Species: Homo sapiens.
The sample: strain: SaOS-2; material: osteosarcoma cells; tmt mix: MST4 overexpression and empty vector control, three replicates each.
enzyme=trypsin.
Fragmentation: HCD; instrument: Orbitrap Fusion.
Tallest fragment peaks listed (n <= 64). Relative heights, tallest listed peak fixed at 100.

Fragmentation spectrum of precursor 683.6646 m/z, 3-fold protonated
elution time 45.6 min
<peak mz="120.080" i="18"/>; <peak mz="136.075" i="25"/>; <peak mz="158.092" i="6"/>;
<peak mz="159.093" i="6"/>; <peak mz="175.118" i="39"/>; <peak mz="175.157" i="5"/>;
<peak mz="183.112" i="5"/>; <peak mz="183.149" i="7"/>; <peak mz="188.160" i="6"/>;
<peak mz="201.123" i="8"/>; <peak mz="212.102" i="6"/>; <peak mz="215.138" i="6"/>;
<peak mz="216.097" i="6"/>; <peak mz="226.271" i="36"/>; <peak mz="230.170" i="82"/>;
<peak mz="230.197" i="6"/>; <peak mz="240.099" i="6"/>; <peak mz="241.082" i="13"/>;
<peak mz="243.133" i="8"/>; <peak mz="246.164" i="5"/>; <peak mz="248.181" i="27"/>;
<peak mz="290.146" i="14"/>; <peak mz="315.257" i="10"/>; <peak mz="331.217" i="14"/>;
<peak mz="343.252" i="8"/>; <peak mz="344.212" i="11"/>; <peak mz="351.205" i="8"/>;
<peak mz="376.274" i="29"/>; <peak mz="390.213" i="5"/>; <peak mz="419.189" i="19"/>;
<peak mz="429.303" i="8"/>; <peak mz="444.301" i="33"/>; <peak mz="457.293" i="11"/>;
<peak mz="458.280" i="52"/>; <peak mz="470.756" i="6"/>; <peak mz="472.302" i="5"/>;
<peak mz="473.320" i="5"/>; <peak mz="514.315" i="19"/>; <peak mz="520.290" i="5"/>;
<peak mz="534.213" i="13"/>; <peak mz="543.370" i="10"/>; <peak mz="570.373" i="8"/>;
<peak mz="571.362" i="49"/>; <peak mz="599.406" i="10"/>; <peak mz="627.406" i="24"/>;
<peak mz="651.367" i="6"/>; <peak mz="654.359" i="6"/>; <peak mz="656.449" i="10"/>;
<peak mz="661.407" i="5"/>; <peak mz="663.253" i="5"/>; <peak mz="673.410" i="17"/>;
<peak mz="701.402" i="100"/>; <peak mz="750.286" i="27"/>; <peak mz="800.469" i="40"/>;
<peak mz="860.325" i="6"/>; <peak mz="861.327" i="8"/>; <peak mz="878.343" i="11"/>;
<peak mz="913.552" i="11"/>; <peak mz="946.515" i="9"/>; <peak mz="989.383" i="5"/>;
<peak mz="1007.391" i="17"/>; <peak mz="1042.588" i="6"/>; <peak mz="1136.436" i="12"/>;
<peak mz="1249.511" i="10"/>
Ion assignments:
- 158.09: y1-NH3
- 175.12: y1
- 230.17: cleaved tag
- 290.15: y2
- 331.22: b1
- 419.19: y3
- 444.30: b2
- 534.21: y4
- 663.25: y5
- 673.41: a4
- 701.40: b4
- 750.29: y6
- 800.47: b5
- 860.33: y7-H2O
- 861.33: y7-NH3
- 878.34: y7
- 913.55: b6
- 989.38: y8-H2O
- 1007.39: y8
- 1042.59: b7
- 1136.44: y9
- 1249.51: y10
Best hit: (tmt)-TIQEVLEEQSEDEDR
P(correct): 0.99
Also possible: none
PTMs: a TMT 6/10/11-plex tag on the N-terminus
Chemical formula: C81[13C]4H138N21[15N]O36
Calculated monoisotopic mass: 2047.9749 Da
Error: -1.4 ppm
From protein: DNA ligase 1 (LIG1, P18858)
Residues the ladder does not order: Q3-E4